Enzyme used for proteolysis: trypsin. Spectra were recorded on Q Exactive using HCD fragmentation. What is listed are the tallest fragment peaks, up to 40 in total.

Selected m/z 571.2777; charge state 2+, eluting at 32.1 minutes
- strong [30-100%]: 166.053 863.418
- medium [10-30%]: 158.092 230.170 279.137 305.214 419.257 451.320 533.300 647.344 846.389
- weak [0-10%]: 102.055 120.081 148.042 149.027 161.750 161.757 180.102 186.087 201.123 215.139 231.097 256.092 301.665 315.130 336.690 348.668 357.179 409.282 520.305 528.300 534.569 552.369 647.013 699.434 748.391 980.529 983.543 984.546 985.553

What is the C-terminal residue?
Methionine, i.e. M.

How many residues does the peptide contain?
It has 7 residues.

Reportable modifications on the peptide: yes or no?
Yes. Present: a TMTpro tag on the N-terminus and oxidation on M7.

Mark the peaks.
y1-CH4SO (102.055), y1-H2O (148.042), y1 (166.053), y2-CH4SO (215.139), y2 (279.137), whole tag (305.214), b1 (419.257), b2 (533.300), b3 (647.344), b4 (748.391), b5-NH3 (846.389), b5 (863.418)

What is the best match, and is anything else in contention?
1) (tmtpro)-NNNTDLM(ox) 99%

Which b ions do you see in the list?
b1, b2, b3, b4 and b5.